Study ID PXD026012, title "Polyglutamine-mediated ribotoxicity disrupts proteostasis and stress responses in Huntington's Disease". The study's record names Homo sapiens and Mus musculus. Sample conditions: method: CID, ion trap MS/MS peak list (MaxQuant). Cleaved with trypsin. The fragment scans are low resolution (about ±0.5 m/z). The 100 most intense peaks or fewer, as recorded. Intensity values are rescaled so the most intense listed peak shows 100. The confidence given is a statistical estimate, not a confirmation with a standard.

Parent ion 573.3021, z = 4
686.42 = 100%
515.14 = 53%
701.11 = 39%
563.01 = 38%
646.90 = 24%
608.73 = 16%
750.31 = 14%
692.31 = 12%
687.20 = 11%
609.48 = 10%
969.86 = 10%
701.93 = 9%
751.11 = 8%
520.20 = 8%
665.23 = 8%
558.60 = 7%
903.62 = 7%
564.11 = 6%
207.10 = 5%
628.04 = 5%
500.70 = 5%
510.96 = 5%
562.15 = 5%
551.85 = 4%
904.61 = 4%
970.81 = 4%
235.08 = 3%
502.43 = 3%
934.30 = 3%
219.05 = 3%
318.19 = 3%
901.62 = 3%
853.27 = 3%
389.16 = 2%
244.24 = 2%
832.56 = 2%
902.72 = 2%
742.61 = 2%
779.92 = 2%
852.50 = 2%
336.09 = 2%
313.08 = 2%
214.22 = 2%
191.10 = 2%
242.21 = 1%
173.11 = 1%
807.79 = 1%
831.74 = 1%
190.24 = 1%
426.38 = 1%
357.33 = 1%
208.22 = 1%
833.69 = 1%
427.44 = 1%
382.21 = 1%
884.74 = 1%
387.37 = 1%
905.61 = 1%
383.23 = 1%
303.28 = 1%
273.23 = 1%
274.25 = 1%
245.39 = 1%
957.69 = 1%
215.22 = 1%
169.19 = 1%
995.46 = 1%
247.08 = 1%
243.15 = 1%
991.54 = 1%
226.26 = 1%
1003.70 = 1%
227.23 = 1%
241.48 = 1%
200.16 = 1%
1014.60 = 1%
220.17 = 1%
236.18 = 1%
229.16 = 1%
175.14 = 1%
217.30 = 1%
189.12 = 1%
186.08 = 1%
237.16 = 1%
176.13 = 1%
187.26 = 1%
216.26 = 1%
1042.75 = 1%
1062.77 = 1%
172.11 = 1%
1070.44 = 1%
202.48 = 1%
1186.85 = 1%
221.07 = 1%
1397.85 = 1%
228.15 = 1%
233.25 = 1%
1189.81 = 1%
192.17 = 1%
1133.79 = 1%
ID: (+57.02)-EFVMQVKVGNEVATGTGPNKK
Match confidence: 0.20
Runners-up: EFVM(+57.02)QVKVGNEVATGTGPNKK [0.10]; E(+57.02)FVMQVKVGNEVATGTGPNKK [0.05]
The peaks do not settle the modification site.
Measured neutral mass: 2289.179 Da
Assignments, taking the likeliest candidate:
389.16 y3
701.11 y7
608.73 y12^2+
686.42 y14^2+
750.31 y15^2+
692.31 b5
969.86 y19-H2O^2+
701.93 y7 isotope